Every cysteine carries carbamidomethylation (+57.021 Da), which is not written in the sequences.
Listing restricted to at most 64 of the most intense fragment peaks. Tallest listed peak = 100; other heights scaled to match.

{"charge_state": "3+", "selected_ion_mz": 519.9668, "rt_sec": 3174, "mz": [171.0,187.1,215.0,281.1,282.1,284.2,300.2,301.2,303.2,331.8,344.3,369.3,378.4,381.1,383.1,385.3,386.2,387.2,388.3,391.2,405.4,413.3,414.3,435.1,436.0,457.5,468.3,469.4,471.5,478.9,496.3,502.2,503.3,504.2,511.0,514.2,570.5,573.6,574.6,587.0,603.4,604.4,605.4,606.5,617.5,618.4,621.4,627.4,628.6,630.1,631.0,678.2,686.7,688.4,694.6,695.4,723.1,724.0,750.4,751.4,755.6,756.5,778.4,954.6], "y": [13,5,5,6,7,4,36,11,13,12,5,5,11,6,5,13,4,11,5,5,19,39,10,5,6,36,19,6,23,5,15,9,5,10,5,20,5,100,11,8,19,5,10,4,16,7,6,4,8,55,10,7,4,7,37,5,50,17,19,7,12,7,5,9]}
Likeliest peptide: IGELTMPVFVKPAR
Reliability: very strong
Mods: none
Elemental formula: C72H120N18O18S
Precursor error: +2.4 ppm
Bonds covered: 7 of 13
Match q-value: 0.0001
From protein: D-alanine--D-alanine ligase (ddl, U1FEY4)
Protein's organism: Cutibacterium granulosum
Precursor neutral mass: 1556.879 Da
Residues whose order the peaks leave open: T5-M6, P7-F9, K11-R14
Peak labels:
* 171.0 = b2
* 282.1 = b3-H2O
* 300.2 = b3
* 385.3 = a4
* 413.3 = b4
* 414.3 = b4 iso1
* 457.5 = y8++
* 471.5 = y4
* 496.3 = b5-H2O
* 570.5 = y5
* 573.6 = y10++
* 627.4 = b6-H2O
* 630.1 = y11++
* 694.6 = y12++
* 723.1 = y13++

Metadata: Organism(s): Cutibacterium granulosum DSM 20700. The proteins were cleaved with trypsin. Recorded with CID fragmentation (instrument: Orbitrap Fusion Lumos). Fragment m/z values are accurate only to about 0.5.